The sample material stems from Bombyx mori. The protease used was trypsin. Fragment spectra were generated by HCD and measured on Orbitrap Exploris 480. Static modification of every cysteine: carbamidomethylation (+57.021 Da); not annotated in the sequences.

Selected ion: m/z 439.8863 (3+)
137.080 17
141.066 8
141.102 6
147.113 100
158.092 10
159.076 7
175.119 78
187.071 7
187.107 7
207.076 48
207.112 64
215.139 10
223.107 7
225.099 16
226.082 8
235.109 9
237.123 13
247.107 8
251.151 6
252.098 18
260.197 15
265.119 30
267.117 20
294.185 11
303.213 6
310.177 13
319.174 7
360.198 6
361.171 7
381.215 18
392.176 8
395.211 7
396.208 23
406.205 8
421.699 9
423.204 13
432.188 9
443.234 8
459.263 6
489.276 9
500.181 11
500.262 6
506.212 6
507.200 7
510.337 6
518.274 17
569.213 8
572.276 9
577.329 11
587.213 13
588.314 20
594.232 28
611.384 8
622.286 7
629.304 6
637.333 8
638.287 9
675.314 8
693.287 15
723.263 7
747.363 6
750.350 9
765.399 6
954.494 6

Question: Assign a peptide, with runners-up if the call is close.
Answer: AYENDNTHILK
P(correct): 0.99

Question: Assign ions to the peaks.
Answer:
mz,ion
147.11,y1
207.11,a2
235.11,b2
260.20,y2
510.34,y4
611.38,y5
954.49,y8

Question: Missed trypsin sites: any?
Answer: The peptide contains none.

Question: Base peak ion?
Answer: The peak at m/z 147.113 belongs to y1, i.e. the last residue (K), charge 1+.

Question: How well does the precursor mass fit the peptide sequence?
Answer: The m/z should be 439.8860 in theory, so the error is +0.8 ppm.

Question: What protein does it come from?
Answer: Dipeptidyl peptidase 3 (101739960, A0A8R1WH64), residues 178 to 188.